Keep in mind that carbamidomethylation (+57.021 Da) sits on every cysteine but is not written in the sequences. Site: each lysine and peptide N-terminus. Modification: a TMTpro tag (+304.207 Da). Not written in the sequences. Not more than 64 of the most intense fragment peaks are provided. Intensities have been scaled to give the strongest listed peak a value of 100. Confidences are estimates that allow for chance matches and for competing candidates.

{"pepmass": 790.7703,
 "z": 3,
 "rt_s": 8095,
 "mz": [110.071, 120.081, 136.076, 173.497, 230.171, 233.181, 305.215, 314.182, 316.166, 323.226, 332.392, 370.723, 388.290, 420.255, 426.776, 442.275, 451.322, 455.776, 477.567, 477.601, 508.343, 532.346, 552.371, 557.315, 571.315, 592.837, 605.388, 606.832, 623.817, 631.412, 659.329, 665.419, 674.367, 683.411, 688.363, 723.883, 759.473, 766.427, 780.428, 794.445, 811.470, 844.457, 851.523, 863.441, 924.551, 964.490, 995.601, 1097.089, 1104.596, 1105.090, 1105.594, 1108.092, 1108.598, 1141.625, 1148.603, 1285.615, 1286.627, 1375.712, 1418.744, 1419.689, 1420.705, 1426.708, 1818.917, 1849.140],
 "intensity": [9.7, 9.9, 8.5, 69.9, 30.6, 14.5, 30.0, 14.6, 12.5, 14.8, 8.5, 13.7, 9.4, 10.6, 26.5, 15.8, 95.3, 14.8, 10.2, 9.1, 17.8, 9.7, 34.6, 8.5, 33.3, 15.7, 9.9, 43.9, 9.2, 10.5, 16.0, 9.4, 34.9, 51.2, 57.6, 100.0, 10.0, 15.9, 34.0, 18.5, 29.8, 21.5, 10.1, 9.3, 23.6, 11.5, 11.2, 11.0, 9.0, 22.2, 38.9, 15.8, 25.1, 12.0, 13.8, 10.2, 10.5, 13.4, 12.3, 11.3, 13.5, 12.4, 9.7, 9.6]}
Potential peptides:
#1 KDCEAYALQMTK [confident]
Modifications: only the fixed ones
Elemental formula: C85[13C]21H175N19[15N]6O30S2
Calculated monoisotopic mass: 2369.2905 Da
Error: -0.6 ppm
Backbone bonds with an ion: 9 of 11
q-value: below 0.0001
Annotated peaks:
- 136.076: imm(Y)
- 305.215: intact tag
- 426.776: b2^2
- 451.322: y1
- 552.371: y2
- 571.315: b4^2
- 606.832: b5^2
- 683.411: y3
- 688.363: b6^2
- 723.883: b7^2
- 780.428: b8^2
- 794.445: y4-17
- 811.470: y4
- 844.457: b9^2
- 924.551: y5
- 995.601: y6
- 1141.625: b4
- 1375.712: b6

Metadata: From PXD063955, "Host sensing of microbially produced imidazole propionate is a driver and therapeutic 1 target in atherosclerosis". Sampled organism(s): Mus musculus. The protein sample was treated with trypsin for digestion. MS instrument: Orbitrap Fusion | fragmentation: HCD.